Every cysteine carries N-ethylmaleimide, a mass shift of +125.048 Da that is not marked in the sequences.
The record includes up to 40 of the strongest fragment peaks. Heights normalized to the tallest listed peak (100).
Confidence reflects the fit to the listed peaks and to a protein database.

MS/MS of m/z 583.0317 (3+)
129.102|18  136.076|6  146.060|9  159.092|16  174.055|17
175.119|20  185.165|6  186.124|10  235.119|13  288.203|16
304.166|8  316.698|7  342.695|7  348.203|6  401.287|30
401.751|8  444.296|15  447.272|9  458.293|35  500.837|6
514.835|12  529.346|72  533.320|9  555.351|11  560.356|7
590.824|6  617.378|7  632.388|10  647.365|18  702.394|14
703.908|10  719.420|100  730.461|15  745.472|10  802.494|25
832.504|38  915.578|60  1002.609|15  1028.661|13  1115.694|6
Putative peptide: GKPHLVLGLLW(kyn)QIIR, 90%
Precursor error: +3.7 ppm; Intensity explained: 80%; Bond coverage: 11 of 14; Residues whose order the peaks leave open: G1-K2, P3-L5
Interpreted peaks:
159.092	W immonium
175.119	y1
186.124	b2
235.119	int PH
288.203	y2
304.166	int LW(kyn)
316.698	b6++
348.203	int PHL
401.287	y3
401.751	b8++
447.272	int PHLV
458.293	b9++
514.835	b10++
529.346	y4
533.320	b5
560.356	int PHLVL
617.378	int PHLVLG
632.388	b6
702.394	y5-NH3
719.420	y5
745.472	b7
802.494	b8
832.504	y6
915.578	b9
1002.609	y8
1028.661	b10
1115.694	y9

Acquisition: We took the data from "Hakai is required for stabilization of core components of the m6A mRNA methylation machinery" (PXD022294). Taxonomy: Drosophila melanogaster. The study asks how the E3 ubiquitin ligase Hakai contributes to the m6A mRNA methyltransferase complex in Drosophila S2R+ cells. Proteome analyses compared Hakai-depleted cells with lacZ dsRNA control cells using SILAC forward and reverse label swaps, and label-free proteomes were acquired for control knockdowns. The sample: strain: S2R+; material: cells; silac mix: Hakai knockdown (heavy) vs lacZ control knockdown (light), forward. Protein digestion was performed with trypsin. The instrument in this experiment was Q Exactive Plus; ions were fragmented by HCD.